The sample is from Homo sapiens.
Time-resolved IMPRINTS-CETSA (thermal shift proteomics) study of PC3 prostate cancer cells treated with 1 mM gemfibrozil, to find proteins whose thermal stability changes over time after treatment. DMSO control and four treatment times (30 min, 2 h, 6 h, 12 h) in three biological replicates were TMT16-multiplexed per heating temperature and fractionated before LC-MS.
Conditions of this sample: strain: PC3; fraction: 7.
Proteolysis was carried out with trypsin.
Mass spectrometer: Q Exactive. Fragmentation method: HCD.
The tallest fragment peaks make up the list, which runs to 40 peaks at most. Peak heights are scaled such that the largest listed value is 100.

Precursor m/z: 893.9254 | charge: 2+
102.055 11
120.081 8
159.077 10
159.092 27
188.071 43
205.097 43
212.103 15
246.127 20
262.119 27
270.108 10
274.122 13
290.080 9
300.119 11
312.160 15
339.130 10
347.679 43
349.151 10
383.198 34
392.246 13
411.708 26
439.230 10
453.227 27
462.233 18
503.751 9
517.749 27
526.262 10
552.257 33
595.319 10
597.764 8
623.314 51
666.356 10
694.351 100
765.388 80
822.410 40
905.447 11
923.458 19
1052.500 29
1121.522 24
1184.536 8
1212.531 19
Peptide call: (tmtpro)-SC(cam)AAAGTEC(cam)LISGW (0.99)
Elemental formula: C69[13C]7H120N18[15N]2O25S2; Calculated mass: 1785.8350 Da; Mass error: +0.7 ppm; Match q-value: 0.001; Source protein: Trypsin (P00761); Protein positions: 116-129; Protein's organism: Sus scrofa; Measured neutral mass: 1785.836 Da; Termini: one end was not made by the enzyme; Order not shown by the fragments: C2-A3
Ion assignments:
102.055 11 imm. E
120.081 8 ?
159.077 10 internal GT
159.092 27 imm. W
188.071 43 ?
205.097 43 y1
212.103 15 ?
246.127 20 internal C(cam)L-CO
262.119 27 y2
270.108 10 ?
274.122 13 internal C(cam)L
290.080 9 internal EC(cam)
300.119 11 ?
312.160 15 ?
339.130 10 ?
347.679 43 ?
349.151 10 y3
383.198 34 ?
392.246 13 b1
411.708 26 ?
439.230 10 ?
453.227 27 ?
462.233 18 y4
503.751 9 ?
517.749 27 ?
526.262 10 ?
552.257 33 ?
595.319 10 a3
597.764 8 ?
623.314 51 b3
666.356 10 a4
694.351 100 b4
765.388 80 b5
822.410 40 b6
905.447 11 b7-H2O
923.458 19 b7
1052.500 29 b8
1121.522 24 ?
1184.536 8 a9
1212.531 19 b9